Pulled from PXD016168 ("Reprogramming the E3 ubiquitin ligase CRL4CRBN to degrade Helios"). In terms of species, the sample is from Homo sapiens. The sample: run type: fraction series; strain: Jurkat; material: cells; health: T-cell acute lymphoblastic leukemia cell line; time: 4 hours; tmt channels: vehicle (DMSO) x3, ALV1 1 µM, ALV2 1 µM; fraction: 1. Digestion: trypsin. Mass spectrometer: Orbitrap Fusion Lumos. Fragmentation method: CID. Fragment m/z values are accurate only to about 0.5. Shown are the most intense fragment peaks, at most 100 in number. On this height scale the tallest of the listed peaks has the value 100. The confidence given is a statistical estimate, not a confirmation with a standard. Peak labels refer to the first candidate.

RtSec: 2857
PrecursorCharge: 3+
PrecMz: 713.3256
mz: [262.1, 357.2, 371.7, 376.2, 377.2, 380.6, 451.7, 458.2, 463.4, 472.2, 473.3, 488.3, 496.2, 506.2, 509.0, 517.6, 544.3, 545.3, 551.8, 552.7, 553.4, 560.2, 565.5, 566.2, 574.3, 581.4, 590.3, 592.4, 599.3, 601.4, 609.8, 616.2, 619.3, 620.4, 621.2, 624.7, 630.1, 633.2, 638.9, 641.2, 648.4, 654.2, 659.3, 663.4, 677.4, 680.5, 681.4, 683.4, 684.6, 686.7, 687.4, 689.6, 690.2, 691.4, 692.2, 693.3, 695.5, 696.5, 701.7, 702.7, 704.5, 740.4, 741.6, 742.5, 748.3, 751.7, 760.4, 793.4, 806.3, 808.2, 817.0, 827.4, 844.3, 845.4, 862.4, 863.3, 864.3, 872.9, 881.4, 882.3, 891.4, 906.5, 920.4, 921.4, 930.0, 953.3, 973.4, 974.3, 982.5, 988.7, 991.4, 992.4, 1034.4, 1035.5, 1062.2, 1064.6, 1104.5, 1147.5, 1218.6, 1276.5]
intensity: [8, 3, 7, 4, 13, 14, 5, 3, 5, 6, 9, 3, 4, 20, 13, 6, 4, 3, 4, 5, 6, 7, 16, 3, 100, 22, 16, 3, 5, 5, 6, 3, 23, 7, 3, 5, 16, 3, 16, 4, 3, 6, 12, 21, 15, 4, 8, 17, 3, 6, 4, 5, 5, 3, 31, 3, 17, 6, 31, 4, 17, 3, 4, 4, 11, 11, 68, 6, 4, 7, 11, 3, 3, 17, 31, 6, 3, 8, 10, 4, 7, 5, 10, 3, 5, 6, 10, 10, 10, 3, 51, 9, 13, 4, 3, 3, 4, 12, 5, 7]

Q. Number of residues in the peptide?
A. 16 residues.

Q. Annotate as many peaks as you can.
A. {"262.1": "y(2)", "377.2": "y(3)", "458.2": "b(2)", "496.2": "y(8)^2+", "506.2": "y(4)", "565.5": "b(8)-H2O^2+", "574.3": "b(8)^2+", "609.8": "y(10)^2+", "619.3": "y(5)", "620.4": "y(5) iso1", "638.9": "b(9)^2+", "659.3": "b(4)", "740.4": "y(12)^2+", "748.3": "y(6)", "760.4": "b(5) or b(11)^2+", "817.0": "b(12)^2+", "845.4": "y(7)-NH3", "862.4": "y(7)", "863.3": "y(7) iso1", "881.4": "b(13)^2+", "920.4": "b(6)", "921.4": "b(6) iso1", "973.4": "b(15)-H2O^2+ or y(8)-H2O", "982.5": "b(15)^2+", "991.4": "y(8)", "992.4": "y(8) iso1", "1034.4": "b(7)", "1035.5": "b(7) iso1", "1104.5": "y(9)", "1147.5": "b(8)", "1218.6": "y(10)", "1276.5": "b(9)"}

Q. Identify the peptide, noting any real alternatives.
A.
  [TMT6plex]-NNSNTC[Carbamidomethyl]NIENELEDSR (99%)

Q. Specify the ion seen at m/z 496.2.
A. m/z 496.2 represents y(8)^2+, namely the last 8 residues (ENELEDSR), charge 2+.

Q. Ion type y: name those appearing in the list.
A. y2, y3, y4, y5, y6, y7, y8, y9, y10 and y12.

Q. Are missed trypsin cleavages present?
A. Count: 0.